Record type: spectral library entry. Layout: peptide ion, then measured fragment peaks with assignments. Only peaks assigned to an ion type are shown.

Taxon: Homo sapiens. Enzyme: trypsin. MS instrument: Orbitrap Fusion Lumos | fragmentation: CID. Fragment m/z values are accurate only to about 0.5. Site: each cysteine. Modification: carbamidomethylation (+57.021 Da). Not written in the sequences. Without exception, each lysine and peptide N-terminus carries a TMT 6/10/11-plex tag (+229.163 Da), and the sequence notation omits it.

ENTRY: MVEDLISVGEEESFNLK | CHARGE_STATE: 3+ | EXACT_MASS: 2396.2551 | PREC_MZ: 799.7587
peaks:
[376.30,22] [y1], [377.33,5] [y1 isotope], [489.30,18] [y2], [549.95,9] [b8-H2O++], [587.48,10] [b9++]
[603.41,21] [y3], [604.38,9] [y3 isotope], [750.59,7] [y4], [782.01,18] [y12-H2O++], [817.38,4] [b5]
[837.58,9] [y5], [889.19,16] [b14-H2O++], [930.49,26] [b6], [931.62,14] [b6 isotope], [966.57,9] [y6]
[1011.94,100] [b16++], [1098.61,10] [b8-H2O], [1099.60,8] [b8-H2O isotope], [1116.53,15] [b8]
Posterior probability: 0.99

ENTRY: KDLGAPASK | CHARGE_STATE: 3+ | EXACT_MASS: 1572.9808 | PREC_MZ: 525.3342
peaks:
[316.00,25] [y4++], [351.67,97] [y5++ or b2++], [376.26,19] [y1], [408.31,13] [b3++], [436.82,37] [y7++ or b4++]
[463.26,23] [y2], [472.32,100] [b5++], [519.28,20] [precursor-H2O+++], [534.34,13] [y3], [535.18,3] [y3 isotope]
[556.31,6] [b7++], [599.78,4] [b8++], [631.35,68] [y4], [632.32,15] [y4 isotope], [702.34,8] [y5 or b2]
[759.41,10] [y6], [760.35,3] [y6 isotope], [872.51,20] [y7 or b4], [943.50,10] [b5], [944.57,5] [b5 isotope]
Posterior probability: 0.99